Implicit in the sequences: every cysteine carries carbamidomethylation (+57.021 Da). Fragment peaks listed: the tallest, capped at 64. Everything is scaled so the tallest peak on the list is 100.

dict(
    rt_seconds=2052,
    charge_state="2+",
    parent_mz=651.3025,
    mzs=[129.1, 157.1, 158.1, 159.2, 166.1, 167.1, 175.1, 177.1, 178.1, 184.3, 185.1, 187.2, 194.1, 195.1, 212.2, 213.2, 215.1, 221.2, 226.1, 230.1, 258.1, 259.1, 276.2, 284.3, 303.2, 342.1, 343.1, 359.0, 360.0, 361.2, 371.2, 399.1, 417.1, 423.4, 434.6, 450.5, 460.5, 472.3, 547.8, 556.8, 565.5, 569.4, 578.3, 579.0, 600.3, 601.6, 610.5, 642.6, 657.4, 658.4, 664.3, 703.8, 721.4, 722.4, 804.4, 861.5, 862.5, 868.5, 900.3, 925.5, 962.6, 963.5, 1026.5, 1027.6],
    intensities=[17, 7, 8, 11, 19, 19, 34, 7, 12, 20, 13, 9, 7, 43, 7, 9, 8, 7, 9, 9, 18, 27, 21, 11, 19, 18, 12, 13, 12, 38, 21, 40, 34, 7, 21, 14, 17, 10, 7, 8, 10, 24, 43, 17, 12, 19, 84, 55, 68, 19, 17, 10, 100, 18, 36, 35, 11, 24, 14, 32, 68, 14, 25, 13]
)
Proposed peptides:
#1 QM(+15.99)TGFGGM(+15.99)VSVR | 0.99
Modified residues: oxidation on M2 and oxidation on M8
Calculated mass: 1300.5904 Da
Error: +0.0 ppm
Protein match: Cystathionine gamma-synthase (metB, I7GDT7)
Location: 298-309
Order not shown by the fragments: Q1-M2, G7-M8, S10-V11
Labelled peaks: 175.1 [y1]; 361.2 [y3]; 460.5 [y4]; 664.3 [y6]; 721.4 [y7]; 868.5 [y8]; 925.5 [y9]; 1026.5 [y10]; 276.2 [b2]; 157.1 [y1-H2O]; 158.1 [y1-NH3]; 258.1 [b2-H2O]; 259.1 [b2-NH3]; 417.1 [b4-NH3]; 642.6 [precursor-H2O^2]; 722.4 [y7 isotope]; 1027.6 [y10 isotope]

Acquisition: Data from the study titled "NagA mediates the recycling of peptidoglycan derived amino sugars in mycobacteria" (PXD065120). The sample was obtained from Mycolicibacterium smegmatis. The sample: material: whole cells; medium: Middlebrook 7H9; time: mid-exponential phase (OD600 0.8); genotype: nagA deletion mutant. Digestion enzyme: trypsin. Instrument of acquisition: Orbitrap Fusion. MS2 resolution: low (0.5 m/z tolerance).